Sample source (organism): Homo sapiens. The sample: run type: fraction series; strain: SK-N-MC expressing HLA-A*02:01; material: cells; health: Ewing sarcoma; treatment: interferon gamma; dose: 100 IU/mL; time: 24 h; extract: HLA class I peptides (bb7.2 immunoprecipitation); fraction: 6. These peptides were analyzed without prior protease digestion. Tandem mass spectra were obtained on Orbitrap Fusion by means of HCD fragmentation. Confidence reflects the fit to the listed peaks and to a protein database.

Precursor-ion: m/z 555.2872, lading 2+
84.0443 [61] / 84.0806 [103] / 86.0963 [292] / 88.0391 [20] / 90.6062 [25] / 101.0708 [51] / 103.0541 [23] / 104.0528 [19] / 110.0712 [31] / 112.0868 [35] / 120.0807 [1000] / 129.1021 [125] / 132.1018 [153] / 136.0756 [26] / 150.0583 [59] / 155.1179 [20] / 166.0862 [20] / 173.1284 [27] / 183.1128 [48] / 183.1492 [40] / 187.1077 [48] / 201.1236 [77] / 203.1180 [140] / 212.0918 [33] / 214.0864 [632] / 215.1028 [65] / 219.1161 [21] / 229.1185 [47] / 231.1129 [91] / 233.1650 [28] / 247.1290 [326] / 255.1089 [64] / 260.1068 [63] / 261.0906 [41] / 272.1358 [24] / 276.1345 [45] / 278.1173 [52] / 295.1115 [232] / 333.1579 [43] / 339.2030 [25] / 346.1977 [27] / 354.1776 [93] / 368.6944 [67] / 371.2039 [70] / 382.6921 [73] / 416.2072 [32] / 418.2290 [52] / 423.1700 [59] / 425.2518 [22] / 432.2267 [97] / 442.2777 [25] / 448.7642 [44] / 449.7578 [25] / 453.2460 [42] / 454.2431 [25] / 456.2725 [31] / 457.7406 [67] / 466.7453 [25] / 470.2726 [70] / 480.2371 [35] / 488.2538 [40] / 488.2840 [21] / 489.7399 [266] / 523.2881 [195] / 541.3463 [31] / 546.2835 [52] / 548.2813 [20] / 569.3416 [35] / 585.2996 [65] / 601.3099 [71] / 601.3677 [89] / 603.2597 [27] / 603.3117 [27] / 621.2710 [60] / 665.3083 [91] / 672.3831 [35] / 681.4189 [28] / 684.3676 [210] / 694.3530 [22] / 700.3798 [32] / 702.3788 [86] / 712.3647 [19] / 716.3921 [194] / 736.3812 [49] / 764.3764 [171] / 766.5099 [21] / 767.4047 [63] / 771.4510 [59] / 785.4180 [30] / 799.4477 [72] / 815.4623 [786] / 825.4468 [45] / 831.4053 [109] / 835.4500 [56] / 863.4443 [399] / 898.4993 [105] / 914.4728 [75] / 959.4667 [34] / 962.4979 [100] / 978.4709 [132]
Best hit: FM[Oxidation]VDRVVDL (confidence 0.99)
Modifications: oxidation on M2; Chemical formula: C49H80N12O15S; Theoretical neutral mass: 1108.5587 Da; Taxon: Homo sapiens; Measured neutral mass: 1108.560 Da; Order taken from the database: none
Ion assignments: Imm-L/I (86.0963) | Imm-D (88.0391) | Imm-M (104.0528) | Imm-R-17 (112.0868) | Imm-F (120.0807) | y1 (132.1018) | int VD-28 (187.1077) | int VD (215.1028) | y2-18 (229.1185) | b2-64 (231.1129) | y2 (247.1290) | int DR (272.1358) | b2 (295.1115) | b5^2 (333.1579) | y3 (346.1977) | int VDR (371.2039) | b6^2 (382.6921) | b7^2 (432.2267) | int VDRV (470.2726) | b8^2 (489.7399) | parent-64^2 (523.2881) | parent-18^2 (546.2835) | b5-64 (601.3099) | y5 (601.3677) | b5 (665.3083) | b6-64 (700.3798) | y6 (716.3921) | a6 (736.3812) | b6 (764.3764) | b7-64 (799.4477) | y7 (815.4623) | a7 (835.4500) | b7 (863.4443) | y8-64 (898.4993) | b8-64 (914.4728) | y8 (962.4979) | b8 (978.4709)